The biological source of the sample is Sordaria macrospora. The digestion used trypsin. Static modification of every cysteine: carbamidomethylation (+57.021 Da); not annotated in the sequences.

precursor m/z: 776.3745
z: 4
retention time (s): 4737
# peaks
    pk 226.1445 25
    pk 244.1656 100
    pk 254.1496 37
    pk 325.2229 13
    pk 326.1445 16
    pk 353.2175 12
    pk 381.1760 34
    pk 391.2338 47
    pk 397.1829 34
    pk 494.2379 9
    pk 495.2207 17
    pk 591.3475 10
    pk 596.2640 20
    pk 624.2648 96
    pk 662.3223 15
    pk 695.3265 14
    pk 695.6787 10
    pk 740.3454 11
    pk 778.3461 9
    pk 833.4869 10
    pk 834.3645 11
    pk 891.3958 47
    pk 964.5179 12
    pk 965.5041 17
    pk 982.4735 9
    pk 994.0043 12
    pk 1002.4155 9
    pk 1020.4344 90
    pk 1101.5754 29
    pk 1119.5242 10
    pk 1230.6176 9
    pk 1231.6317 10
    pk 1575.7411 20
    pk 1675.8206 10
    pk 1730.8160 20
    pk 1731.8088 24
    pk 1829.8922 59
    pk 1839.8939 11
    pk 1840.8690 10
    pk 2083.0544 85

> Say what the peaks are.
244.1656 = y2 | 254.1496 = int. PGV | 326.1445 = b3 | 353.2175 = int. PGVV | 381.1760 = int. PPAD | 391.2338 = y3 | 397.1829 = b4 | 494.2379 = b5 | 495.2207 = int. PPADGG | 591.3475 = y5 | 662.3223 = b7 | 833.4869 = y7 | 834.3645 = b9 | 891.3958 = b10 | 964.5179 = y8 | 1002.4155 = b11-H2O | 1020.4344 = b11 | 1101.5754 = y9 | 1230.6176 = y10 | 1231.6317 = y10 M+1 | 1730.8160 = y14 | 1731.8088 = y14 M+1 | 1829.8922 = y15 | 2083.0544 = y18

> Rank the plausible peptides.
TSHAPPADGGEPGVVEEELEHMELTVFPK
Probability: 99%